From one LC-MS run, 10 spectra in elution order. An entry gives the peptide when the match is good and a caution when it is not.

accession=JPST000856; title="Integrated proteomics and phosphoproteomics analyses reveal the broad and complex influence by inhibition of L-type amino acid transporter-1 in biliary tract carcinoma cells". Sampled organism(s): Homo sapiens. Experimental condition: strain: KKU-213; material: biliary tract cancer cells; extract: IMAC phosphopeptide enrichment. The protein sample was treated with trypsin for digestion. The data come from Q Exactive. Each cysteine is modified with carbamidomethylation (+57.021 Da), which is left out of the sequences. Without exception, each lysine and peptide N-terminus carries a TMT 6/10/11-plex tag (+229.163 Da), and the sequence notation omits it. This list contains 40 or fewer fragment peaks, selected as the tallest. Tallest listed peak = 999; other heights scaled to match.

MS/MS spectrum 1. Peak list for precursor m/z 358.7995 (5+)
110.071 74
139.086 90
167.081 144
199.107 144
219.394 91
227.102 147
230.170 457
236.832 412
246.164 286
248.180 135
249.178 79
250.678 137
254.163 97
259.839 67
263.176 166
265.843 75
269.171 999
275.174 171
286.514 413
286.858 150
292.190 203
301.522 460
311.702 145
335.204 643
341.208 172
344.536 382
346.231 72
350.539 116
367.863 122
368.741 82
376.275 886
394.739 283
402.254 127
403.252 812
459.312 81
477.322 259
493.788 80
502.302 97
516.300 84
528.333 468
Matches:
1. RRPPS[Phospho]PEPSTK: 98%
Annotation:
m/z 376.275: y1
m/z 403.252: b5-H3PO4++
m/z 230.170: intact tag
m/z 246.164: b4+++
m/z 477.322: y2
m/z 263.176: b2-NH3++
m/z 311.702: b3-NH3++
m/z 516.300: b7-H3PO4++
m/z 368.741: b4++
m/z 459.312: y2-H2O

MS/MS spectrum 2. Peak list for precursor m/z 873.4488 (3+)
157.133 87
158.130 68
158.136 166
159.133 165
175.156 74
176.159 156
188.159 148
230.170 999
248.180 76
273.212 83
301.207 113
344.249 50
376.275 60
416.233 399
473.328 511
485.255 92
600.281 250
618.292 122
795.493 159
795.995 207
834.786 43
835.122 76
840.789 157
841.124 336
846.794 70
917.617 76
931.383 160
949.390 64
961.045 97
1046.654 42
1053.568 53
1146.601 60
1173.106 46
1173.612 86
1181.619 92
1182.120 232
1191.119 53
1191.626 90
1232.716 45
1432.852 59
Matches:
1. ADSDS[Phospho]EDKGEESKPK: 50%
2. ADS[Phospho]DSEDKGEESKPK: 50%
Annotation for the leading candidate:
m/z 230.170: intact tag
m/z 473.328: y2
m/z 416.233: b2
m/z 841.124: parent-H3PO4+++ iso1
m/z 600.281: b4-H2O
m/z 795.995: y8++ iso1
m/z 931.383: b7-H3PO4
m/z 795.493: y8++
m/z 840.789: parent-H3PO4+++
m/z 618.292: b4
m/z 301.207: b1
m/z 485.255: b3-H2O
m/z 273.212: a1
m/z 917.617: y4
m/z 376.275: y1
m/z 1232.716: y7
m/z 1046.654: y5

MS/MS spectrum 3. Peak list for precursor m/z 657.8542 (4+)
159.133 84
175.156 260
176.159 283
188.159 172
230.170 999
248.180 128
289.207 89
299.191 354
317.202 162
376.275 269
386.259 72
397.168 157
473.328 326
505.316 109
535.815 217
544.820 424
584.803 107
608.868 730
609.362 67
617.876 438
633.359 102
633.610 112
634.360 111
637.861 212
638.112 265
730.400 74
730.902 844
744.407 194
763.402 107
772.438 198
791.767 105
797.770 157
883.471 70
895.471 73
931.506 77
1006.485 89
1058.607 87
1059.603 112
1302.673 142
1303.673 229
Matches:
1. S[Phospho]PTKTDPKNEEEEK: 90%
Annotation:
m/z 230.170: intact tag
m/z 730.902: y8++
m/z 376.275: y1
m/z 535.815: b6-H3PO4++
m/z 772.438: internal PTKTD
m/z 397.168: b1
m/z 633.610: parent-H3PO4++++ iso1
m/z 634.360: y3
m/z 505.316: y2
m/z 763.402: y4
m/z 584.803: b6++
m/z 633.359: parent-H3PO4++++
m/z 1006.485: y6

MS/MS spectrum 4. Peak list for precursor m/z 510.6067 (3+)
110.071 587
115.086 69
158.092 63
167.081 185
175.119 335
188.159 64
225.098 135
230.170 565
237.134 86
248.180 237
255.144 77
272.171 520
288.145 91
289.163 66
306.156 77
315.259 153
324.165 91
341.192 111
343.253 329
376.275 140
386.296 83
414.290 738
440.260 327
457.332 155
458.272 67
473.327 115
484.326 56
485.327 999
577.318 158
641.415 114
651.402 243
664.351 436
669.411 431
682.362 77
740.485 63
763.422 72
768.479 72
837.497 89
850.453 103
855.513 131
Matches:
1. LAAPSVSHVS[Phospho]PR: 99%
Annotation:
m/z 485.327: b3
m/z 414.290: b2
m/z 110.071: immonium H
m/z 230.170: intact tag
m/z 272.171: y2
m/z 664.351: y6-H3PO4
m/z 669.411: b5
m/z 175.119: y1
m/z 343.253: b1
m/z 440.260: y4-H3PO4
m/z 651.402: b5-H2O
m/z 577.318: y5-H3PO4
m/z 457.332: a3
m/z 315.259: a1
m/z 225.098: internal SH
m/z 855.513: b7
m/z 641.415: a5
m/z 341.192: y3-H3PO4
m/z 850.453: y8-H3PO4
m/z 324.165: internal VSH
m/z 837.497: b7-H2O
m/z 237.134: internal HV
m/z 386.296: a2
m/z 255.144: y2-NH3
m/z 306.156: internal VSH-H2O
m/z 763.422: y7-H3PO4
m/z 768.479: b6
m/z 289.163: y5-H3PO4++
m/z 158.092: y1-NH3
m/z 740.485: a6

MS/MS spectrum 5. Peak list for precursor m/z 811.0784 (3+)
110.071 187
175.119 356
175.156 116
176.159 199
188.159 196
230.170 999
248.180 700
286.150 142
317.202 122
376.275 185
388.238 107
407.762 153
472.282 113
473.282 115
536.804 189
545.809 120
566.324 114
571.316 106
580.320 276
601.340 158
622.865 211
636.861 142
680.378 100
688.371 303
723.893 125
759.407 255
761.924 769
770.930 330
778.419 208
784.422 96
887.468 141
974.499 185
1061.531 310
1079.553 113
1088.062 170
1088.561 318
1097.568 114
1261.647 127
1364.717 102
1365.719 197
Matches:
1. SAKS[Phospho]EESLSSQASGAGLQR: 98%
Annotation:
m/z 230.170: intact tag
m/z 175.119: y1
m/z 1061.531: y11
m/z 688.371: y7
m/z 580.320: b7-H3PO4++
m/z 759.407: y8
m/z 778.419: parent-H3PO4+++
m/z 536.804: b6-H3PO4++
m/z 974.499: y10
m/z 601.340: y6
m/z 407.762: b4-H3PO4++
m/z 636.861: b8-H3PO4++
m/z 286.150: y2-NH3
m/z 887.468: y9
m/z 1261.647: y13
m/z 723.893: b10-H3PO4++
m/z 317.202: b1
m/z 473.282: y4
m/z 472.282: b5-H3PO4++
m/z 388.238: b2
m/z 680.378: b9-H3PO4++

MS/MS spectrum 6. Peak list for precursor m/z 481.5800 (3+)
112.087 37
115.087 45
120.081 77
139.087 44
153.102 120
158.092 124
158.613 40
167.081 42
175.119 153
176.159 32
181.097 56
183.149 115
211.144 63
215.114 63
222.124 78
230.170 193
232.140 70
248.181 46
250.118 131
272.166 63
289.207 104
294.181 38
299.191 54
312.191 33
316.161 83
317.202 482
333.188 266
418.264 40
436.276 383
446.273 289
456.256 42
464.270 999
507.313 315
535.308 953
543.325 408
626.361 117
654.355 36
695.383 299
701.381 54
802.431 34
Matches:
1. SFAPST[Phospho]PLTGR: 80%
2. SFAPS[Phospho]TPLTGR: 15%
Annotation for the leading candidate:
m/z 464.270: b2
m/z 535.308: b3
m/z 317.202: b1
m/z 543.325: y5
m/z 436.276: a2
m/z 507.313: a3
m/z 446.273: y4
m/z 333.188: y3
m/z 230.170: intact tag
m/z 175.119: y1
m/z 158.092: y1-NH3
m/z 626.361: y6-H3PO4
m/z 183.149: internal PL-CO
m/z 289.207: a1
m/z 316.161: y3-NH3
m/z 120.081: immonium F
m/z 232.140: y2
m/z 211.144: internal PL
m/z 272.166: y5++
m/z 215.114: y2-NH3
m/z 701.381: b5-H2O
m/z 294.181: internal PLT-H2O
m/z 112.087: immonium R-NH3
m/z 802.431: b6-H3PO4
m/z 312.191: internal PLT

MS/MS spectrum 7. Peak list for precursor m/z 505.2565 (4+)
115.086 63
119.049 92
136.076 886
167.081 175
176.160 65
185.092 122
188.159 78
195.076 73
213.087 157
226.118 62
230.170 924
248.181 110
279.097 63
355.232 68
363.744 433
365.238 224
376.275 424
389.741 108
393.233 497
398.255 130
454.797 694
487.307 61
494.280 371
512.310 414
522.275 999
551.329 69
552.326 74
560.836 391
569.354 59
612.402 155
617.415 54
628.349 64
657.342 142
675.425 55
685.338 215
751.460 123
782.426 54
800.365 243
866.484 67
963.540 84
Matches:
1. YEYDPDIS[Phospho]PPRK: 99%
Annotation:
m/z 522.275: b2
m/z 230.170: intact tag
m/z 136.076: immonium Y
m/z 454.797: y6-H3PO4++
m/z 393.233: b1
m/z 363.744: y4++
m/z 376.275: y1
m/z 512.310: y7-H3PO4++
m/z 560.836: y8-H3PO4++
m/z 494.280: a2
m/z 800.365: b4
m/z 365.238: a1
m/z 685.338: b3
m/z 213.087: internal DP
m/z 612.402: y3-NH3
m/z 657.342: a3
m/z 398.255: y5-H3PO4++
m/z 185.092: internal DP-CO
m/z 355.232: y4-NH3++
m/z 279.097: internal YD

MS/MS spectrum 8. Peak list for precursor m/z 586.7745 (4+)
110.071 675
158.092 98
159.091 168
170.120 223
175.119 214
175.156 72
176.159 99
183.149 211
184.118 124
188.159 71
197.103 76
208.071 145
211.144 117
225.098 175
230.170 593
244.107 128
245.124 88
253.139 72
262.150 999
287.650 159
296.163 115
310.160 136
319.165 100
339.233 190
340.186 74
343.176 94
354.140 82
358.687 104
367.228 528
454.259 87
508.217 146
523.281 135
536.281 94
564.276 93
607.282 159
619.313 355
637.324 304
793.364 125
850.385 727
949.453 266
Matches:
1. HSS[Phospho]NPPLESHVGWVMDSR: 95%
Annotation:
m/z 262.150: y2
m/z 850.385: y7
m/z 110.071: immonium H
m/z 230.170: intact tag
m/z 367.228: b1
m/z 637.324: b4-H3PO4
m/z 949.453: y8
m/z 175.119: y1
m/z 183.149: internal PL-CO
m/z 339.233: a1
m/z 225.098: internal SH
m/z 159.091: immonium W
m/z 607.282: y5
m/z 508.217: y4
m/z 523.281: b3-H3PO4
m/z 244.107: internal GW
m/z 793.364: y6
m/z 184.118: b1++
m/z 211.144: internal PL
m/z 319.165: b4-H3PO4++
m/z 158.092: y1-NH3
m/z 343.176: internal VGW
m/z 564.276: internal PLESH
m/z 245.124: y2-NH3
m/z 454.259: b2
m/z 354.140: internal ESH
m/z 197.103: internal SH-CO
m/z 340.186: internal PLE

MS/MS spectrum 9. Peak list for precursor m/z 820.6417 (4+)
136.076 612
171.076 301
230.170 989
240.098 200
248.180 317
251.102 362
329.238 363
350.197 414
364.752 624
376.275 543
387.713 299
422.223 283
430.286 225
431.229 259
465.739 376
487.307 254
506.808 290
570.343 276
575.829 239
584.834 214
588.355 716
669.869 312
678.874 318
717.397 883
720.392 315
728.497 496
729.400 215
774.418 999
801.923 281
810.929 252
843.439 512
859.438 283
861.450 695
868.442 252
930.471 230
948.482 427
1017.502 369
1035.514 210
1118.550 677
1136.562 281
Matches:
1. VTGTEGSSSTLVDYTSTS[Phospho]STGGS[Phospho]PVRK: 15%
2. VTGTEGSSSTLVDYTS[Phospho]TSSTGGS[Phospho]PVRK: 15%
3. VTGTEGSSSTLVDYTSTSS[Phospho]TGGS[Phospho]PVRK: 15%
4. VTGTEGSSSTLVDY[Phospho]TSTSSTGGS[Phospho]PVRK: 15%
Annotation for the leading candidate:
m/z 774.418: b6
m/z 230.170: intact tag
m/z 717.397: b5
m/z 588.355: b4
m/z 861.450: b7
m/z 1118.550: b10-H2O
m/z 364.752: y4++
m/z 136.076: immonium Y
m/z 376.275: y1
m/z 843.439: b7-H2O
m/z 728.497: y4
m/z 948.482: b8
m/z 1017.502: b9-H2O
m/z 329.238: b1
m/z 506.808: y8-H3PO4++
m/z 1136.562: b10
m/z 570.343: b4-H2O
m/z 487.307: b3
m/z 930.471: b8-H2O
m/z 430.286: b2
m/z 1035.514: b9

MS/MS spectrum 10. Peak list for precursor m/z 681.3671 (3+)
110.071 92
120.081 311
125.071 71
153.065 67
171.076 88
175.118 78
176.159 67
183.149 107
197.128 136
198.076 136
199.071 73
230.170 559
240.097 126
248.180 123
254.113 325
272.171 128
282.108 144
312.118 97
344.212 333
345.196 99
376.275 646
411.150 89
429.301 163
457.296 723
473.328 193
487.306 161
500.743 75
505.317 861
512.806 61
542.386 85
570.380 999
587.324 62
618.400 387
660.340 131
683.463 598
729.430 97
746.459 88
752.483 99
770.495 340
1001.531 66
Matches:
1. NLLLSTS[Phospho]EEQIEK: 65%
2. NLLLST[Phospho]SEEQIEK: 30%
Annotation for the leading candidate:
m/z 570.380: b3
m/z 505.317: y2
m/z 457.296: b2
m/z 376.275: y1
m/z 683.463: b4
m/z 230.170: intact tag
m/z 618.400: y3
m/z 770.495: b5
m/z 344.212: b1
m/z 429.301: a2
m/z 487.306: y2-H2O
m/z 752.483: b5-H2O
m/z 729.430: y4-NH3
m/z 746.459: y4
m/z 542.386: a3